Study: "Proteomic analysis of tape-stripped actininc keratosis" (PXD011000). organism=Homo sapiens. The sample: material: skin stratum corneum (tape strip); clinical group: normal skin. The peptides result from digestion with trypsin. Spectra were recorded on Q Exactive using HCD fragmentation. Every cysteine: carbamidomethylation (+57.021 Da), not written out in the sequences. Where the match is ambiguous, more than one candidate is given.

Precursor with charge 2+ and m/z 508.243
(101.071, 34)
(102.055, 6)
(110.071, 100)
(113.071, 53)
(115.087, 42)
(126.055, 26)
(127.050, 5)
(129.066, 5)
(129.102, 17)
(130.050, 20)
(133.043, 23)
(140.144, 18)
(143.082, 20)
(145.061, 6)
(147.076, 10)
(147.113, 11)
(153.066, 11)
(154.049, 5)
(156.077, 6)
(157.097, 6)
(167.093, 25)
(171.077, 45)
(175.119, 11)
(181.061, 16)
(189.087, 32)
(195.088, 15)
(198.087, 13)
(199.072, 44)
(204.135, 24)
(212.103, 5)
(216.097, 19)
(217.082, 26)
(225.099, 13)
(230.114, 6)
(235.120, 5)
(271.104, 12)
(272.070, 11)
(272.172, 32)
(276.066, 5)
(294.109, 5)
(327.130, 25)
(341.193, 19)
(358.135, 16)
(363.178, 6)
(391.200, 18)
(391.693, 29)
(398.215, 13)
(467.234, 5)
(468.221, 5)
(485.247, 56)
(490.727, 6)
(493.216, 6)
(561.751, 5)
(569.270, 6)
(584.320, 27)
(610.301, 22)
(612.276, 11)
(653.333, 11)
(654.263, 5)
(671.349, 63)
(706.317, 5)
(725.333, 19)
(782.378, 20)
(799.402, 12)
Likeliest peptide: DTQSVSGHGK 0.99
Modifications: none | Molecular formula: C40H66N14O17 | Monoisotopic mass: 1014.4730 Da | Matched intensity: 57% | Species: Homo sapiens | Termini: one end was not made by the enzyme | Order not fixed by the main ion series: D1-T2
Annotation:
(101.071, 34) imm. Q
(102.055, 6) none
(110.071, 100) imm. H
(113.071, 53) none
(115.087, 42) none
(126.055, 26) none
(127.050, 5) internal SG-18
(129.066, 5) none
(129.102, 17) y(1)-18
(130.050, 20) none
(133.043, 23) none
(140.144, 18) none
(143.082, 20) none
(145.061, 6) internal SG
(147.076, 10) none
(147.113, 11) y(1)
(153.066, 11) none
(154.049, 5) none
(156.077, 6) none
(157.097, 6) none
(167.093, 25) internal GH-28
(171.077, 45) none
(175.119, 11) none
(181.061, 16) none
(189.087, 32) a(2)
(195.088, 15) internal GH
(198.087, 13) internal QS-18
(199.072, 44) b(2)-18
(204.135, 24) y(2)
(212.103, 5) internal TQ-18
(216.097, 19) internal QS
(217.082, 26) b(2)
(225.099, 13) none
(230.114, 6) internal TQ
(235.120, 5) none
(271.104, 12) none
(272.070, 11) none
(272.172, 32) none
(276.066, 5) none
(294.109, 5) none
(327.130, 25) b(3)-18
(341.193, 19) y(3)
(358.135, 16) none
(363.178, 6) none
(391.200, 18) y(8)-18^2+
(391.693, 29) y(8)-17^2+
(398.215, 13) y(4)
(467.234, 5) y(5)-18
(468.221, 5) y(5)-17
(485.247, 56) y(5)
(490.727, 6) none
(493.216, 6) none
(561.751, 5) none
(569.270, 6) none
(584.320, 27) y(6)
(610.301, 22) none
(612.276, 11) none
(653.333, 11) y(7)-18
(654.263, 5) none
(671.349, 63) y(7)
(706.317, 5) none
(725.333, 19) none
(782.378, 20) y(8)-17
(799.402, 12) y(8)